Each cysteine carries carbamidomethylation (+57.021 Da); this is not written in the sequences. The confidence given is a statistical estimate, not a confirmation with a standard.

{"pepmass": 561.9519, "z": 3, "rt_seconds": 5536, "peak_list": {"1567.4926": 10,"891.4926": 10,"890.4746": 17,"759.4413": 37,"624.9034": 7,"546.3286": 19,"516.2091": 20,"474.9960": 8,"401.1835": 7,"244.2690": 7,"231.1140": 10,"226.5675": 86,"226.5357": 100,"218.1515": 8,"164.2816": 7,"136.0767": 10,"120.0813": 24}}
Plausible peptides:
1. EFAADFLMGGVSAAVAK - 0.90
Modified residues: none
Elemental formula: C76H118N18O23S
Monoisotopic mass: 1682.8338 Da
Precursor error: +0.0 ppm
Precursor neutral mass: 1682.834 Da
Peaks accounted for: 759.4413: y9; 120.0813: imm(F); 516.2091: b5-H2O; 546.3286: y6; 890.4746: y10; 218.1515: y2; 401.1835: b4-H2O

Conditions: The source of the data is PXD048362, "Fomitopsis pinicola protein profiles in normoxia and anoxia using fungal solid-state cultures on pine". The sample was obtained from Fomitopsis pinicola. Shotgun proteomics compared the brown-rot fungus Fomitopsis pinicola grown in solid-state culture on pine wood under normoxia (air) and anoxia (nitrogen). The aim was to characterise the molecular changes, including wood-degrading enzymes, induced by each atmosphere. Enzyme used for proteolysis: trypsin. Instrument used: Orbitrap Exploris 480.